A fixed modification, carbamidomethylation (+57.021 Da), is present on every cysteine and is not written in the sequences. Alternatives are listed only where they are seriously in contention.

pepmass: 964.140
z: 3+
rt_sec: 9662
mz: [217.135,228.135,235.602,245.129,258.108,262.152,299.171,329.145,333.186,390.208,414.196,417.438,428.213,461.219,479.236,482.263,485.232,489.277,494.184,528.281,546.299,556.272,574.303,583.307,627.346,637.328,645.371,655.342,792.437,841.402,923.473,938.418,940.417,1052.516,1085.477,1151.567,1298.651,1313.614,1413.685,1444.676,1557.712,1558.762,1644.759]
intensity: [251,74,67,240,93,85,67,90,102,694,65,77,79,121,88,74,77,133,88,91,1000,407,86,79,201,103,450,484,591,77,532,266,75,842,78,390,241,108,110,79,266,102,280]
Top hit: AVAGEAGVPFFSISGSDFVEMFVGVGASR (confidence 0.99)
PTMs: none
Calculated monoisotopic mass: 2889.4007 Da
Cleavages seen: 18 of 28
Protein: ATP-dependent zinc metalloprotease FtsH (ftsH, A0AAX1K1F0)
Position in protein: 238-266
Neutral mass: 2889.398 Da
Fragment ions: 228.135 (int. VAG), 245.129 (y2-NH3), 258.108 (int. AGE), 262.152 (y2), 299.171 (b4), 329.145 (int. AGEA), 333.186 (y3), 390.208 (y4), 428.213 (b5), 489.277 (y5), 528.281 (y6-H2O), 546.299 (y6), 556.272 (b7), 627.346 (y7-H2O), 637.328 (b8-H2O), 645.371 (y7), 655.342 (b8), 792.437 (y8), 923.473 (y9), 1052.516 (y10), 1151.567 (y11), 1298.651 (y12), 1413.685 (y13), 1557.712 (y15), 1644.759 (y16)

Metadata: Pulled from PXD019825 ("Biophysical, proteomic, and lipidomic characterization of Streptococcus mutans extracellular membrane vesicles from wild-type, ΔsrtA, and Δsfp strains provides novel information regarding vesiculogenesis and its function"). The material is from Streptococcus mutans serotype C. Experimental condition: material: cytoplasmic membrane; medium: Terleckyj defined medium; genotype: sfp deletion. Digestion protease: trypsin. Mass spectrometer used: Q Exactive HF.